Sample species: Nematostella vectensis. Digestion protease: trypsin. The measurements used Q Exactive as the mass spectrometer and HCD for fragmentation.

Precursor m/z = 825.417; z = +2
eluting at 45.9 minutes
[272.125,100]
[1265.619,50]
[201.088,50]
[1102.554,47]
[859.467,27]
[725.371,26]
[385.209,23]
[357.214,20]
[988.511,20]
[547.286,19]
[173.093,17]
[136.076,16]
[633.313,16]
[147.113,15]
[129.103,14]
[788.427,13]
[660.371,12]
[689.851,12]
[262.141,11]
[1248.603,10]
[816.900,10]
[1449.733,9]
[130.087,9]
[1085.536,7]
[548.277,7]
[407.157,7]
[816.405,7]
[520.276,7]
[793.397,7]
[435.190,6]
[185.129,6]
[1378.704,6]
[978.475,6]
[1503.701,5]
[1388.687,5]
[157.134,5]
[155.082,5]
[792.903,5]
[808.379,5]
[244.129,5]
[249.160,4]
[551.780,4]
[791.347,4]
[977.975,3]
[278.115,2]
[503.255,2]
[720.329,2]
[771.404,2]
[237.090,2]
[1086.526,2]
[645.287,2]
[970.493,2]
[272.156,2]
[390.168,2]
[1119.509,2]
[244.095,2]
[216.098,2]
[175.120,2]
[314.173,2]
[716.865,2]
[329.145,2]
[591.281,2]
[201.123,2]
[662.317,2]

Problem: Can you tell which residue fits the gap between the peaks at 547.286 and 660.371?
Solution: The residue mass of leucine or isoleucine (L/I) is 113.084, which matches the gap of 113.085.

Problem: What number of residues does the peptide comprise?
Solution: Length: 14 residues.

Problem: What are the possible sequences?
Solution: AEALYNEAQIREDK
Conf.: 99%

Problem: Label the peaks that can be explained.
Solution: y1-H2O (129.103), y1-NH3 (130.087), immonium Y (136.076), y1 (147.113), internal-AL-CO (157.134), a2 (173.093), internal-AL (185.129), b2 (201.088), internal-NE-CO (216.098), internal-NE (244.095), a3 (244.129), y2 (262.141), b3 (272.125), internal-YN (278.115), internal-EAL (314.173), internal-EAQ (329.145), a4 (357.214), b4 (385.209), internal-YNE (407.157), a5 (520.276), y4 (547.286), b5 (548.277), y9^2+ (551.780), y10^2+ (633.313), b6-NH3 (645.287), y5 (660.371), b6 (662.317), y11^2+ (689.851), y12-NH3^2+ (716.865), y12^2+ (725.371), y6-NH3 (771.404), y6 (788.427), p-H2O^2+ (816.405), p-NH3^2+ (816.900), y7 (859.467), y8-H2O (970.493), y8 (988.511), b10-H2O (1085.536), y9 (1102.554), y10 (1265.619), y11 (1378.704), b12 (1388.687), y12 (1449.733), b13 (1503.701)

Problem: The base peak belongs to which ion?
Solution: The ion b3 gives the peak at m/z 272.125; it corresponds to the first 3 residues (AEA), charge 1+.

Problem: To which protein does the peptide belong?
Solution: Uncharacterized protein (NEMVEDRAFT_v1g243062, A7S5T7), residues 201 to 214.

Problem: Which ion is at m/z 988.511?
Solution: The signal at m/z 988.511 is annotated y8: the last 8 residues (EAQIREDK), charge 1+.

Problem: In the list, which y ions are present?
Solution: y1, y2, y4, y5, y6, y7, y8, y9, y10, y11 and y12.